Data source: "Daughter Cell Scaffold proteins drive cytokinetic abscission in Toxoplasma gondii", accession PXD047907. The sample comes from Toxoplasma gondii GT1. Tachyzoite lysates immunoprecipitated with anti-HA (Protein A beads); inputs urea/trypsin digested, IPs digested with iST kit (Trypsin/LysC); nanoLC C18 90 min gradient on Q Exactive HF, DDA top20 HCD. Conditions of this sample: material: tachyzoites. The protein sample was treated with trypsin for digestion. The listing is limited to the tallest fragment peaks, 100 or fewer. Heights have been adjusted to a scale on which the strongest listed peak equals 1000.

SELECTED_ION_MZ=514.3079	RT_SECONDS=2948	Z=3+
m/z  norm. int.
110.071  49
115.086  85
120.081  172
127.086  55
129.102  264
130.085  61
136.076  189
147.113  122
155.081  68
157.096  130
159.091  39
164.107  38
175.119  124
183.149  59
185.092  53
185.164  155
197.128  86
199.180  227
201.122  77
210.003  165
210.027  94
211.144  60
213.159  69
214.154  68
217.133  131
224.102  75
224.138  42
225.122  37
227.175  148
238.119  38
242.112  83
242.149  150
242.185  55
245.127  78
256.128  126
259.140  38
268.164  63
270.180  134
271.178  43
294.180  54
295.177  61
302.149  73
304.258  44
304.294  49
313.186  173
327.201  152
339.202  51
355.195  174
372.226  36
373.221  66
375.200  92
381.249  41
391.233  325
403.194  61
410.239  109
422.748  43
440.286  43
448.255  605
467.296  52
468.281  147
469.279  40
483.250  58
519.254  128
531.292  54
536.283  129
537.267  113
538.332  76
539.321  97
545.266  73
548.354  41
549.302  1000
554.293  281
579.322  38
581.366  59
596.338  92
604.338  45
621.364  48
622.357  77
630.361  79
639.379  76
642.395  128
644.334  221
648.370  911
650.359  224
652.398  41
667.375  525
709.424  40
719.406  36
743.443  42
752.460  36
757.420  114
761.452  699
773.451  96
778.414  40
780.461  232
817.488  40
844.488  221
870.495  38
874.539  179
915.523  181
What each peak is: 120.08 imm F | 127.09 internal GP-CO | 129.10 y1-H2O | 130.09 y1-NH3 | 147.11 y1 | 155.08 internal GP | 157.10 internal PS-CO | 185.09 internal PS | 185.16 internal LV-CO | 199.18 internal LL-CO | 201.12 internal VT | 213.16 internal LV | 214.15 a2 | 217.13 internal PF-CO | 224.10 internal PSG-H2O | 224.14 b2-H2O | 225.12 b2-NH3 | 227.18 internal LL | 238.12 internal APS-H2O | 242.11 internal PSG | 242.15 b2 | 245.13 internal PF | 256.13 internal APS | 294.18 y2 | 295.18 b3-H2O | 302.15 internal GPF | 313.19 b3 | 355.20 internal PSGL | 372.23 y7-H2O^2 | 373.22 y3-H2O | 391.23 y3 | 403.19 internal TGPF | 410.24 b4 | 448.26 y4 | 468.28 internal PSGLL | 531.29 y5-H2O | 536.28 b6-H2O | 537.27 b6-NH3 | 549.30 y5 | 554.29 b6 | 581.37 internal PSGLLL | 630.36 y6-H2O | 639.38 a7 | 648.37 y6 | 667.38 b7 | 743.44 y7-H2O | 752.46 a8 | 761.45 y7 | 780.46 b8 | 874.54 y8
Candidates, best first:
#1 QLAPSGLLLVTGPFK: 99%
PTMs: none | Elemental formula: C73H121N17O19 | Precursor error: -0.4 ppm | Explained intensity: 68% | Bond coverage: 12 of 14 | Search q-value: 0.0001 | Source protein: Ribosomal protein RPL6 (TGGT1_313390, S7UT72) | Taxon: Toxoplasma gondii | Neutral mass: 1539.902 Da | Order not shown by the fragments: Q1-L2, S5-G6